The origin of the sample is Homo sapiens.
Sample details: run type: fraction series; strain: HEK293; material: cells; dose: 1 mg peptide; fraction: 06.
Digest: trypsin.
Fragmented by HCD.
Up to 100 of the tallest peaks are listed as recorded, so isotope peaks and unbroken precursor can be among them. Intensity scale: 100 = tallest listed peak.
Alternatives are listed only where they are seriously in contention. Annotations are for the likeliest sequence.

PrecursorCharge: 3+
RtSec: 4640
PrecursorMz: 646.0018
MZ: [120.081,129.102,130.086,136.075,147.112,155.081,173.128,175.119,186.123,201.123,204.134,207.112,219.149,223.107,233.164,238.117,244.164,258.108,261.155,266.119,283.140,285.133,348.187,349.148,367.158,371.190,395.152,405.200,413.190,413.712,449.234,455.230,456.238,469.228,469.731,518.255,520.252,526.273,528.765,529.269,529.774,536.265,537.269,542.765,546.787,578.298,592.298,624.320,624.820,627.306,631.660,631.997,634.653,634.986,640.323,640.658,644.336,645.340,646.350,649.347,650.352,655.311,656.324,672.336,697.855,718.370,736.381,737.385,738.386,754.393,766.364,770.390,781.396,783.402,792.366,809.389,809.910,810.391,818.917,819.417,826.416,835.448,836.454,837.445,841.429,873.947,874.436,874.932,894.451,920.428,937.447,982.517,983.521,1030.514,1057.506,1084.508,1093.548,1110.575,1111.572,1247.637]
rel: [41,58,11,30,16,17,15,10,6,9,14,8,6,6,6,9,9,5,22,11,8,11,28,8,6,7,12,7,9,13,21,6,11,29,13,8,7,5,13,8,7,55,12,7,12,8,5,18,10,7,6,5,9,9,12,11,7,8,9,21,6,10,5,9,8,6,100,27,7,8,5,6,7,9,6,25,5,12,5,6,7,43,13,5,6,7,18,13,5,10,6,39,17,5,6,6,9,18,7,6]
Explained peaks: 147.112 y1; 204.134 y2; 261.155 y3; 348.187 y4; 449.234 y5; 536.265 y6; 649.347 y7; 736.381 y8; 835.448 y9; 982.517 y10; 1110.575 y11; 1247.637 y12; 624.320 y12^2+; 697.855 y13^2+; 754.393 y14^2+; 818.917 y15^2+; 826.416 b6; 413.712 b6^2+; 129.102 y1-H2O; 130.086 y1-NH3; 186.123 y2-H2O; 518.255 y6-H2O; 718.370 y8-H2O; 1093.548 y11-NH3; 546.787 y11-H2O^2+; 809.910 y15-H2O^2+; 873.947 y16-H2O^2+; 874.436 y16-NH3^2+; 283.140 b2-NH3; 672.336 b5-NH3; 809.389 b6-NH3; 405.200 b6-NH3^2+; 937.447 b7-NH3; 469.228 b7-NH3^2+; 1084.508 b8-NH3; 542.765 b8-NH3^2+; 592.298 b9-NH3^2+; 640.323 prec-NH3^3+; 173.128 int(SL-CO); 201.123 int(SL); 258.108 int(QE); 285.133 int(FH); 371.190 int(QEL); 413.190 int(FHQ); 526.273 int(LFHQ); 120.081 Imm-F; 469.731 b7-NH3^2+ M+1; 537.269 y6 M+1; 624.820 y12^2+ M+1; 640.658 prec-NH3^3+ M+1; 650.352 y7 M+1; 737.385 y8 M+1; 738.386 y8 M+2; 810.391 b6-NH3 M+1; 819.417 y15^2+ M+1; 836.454 y9 M+1; 874.932 y16-NH3^2+ M+1; 983.521 y10 M+1; 1111.572 y11 M+1
Sequences that fit:
- [+43.0058]-KQELFHQFVSLSTSGGK (confidence 0.99)
Mods: carbamylation on the N-terminus | Elemental formula: C86H134N24O27 | Mass error: -0.8 ppm | Intensity explained: 73% | Protein match: HEAT repeat-containing protein 1 (HEATR1, Q9H583) | Location: 456-472 | Organism: Homo sapiens | Precursor neutral mass: 1934.984 Da | Order taken from the database: K1-Q2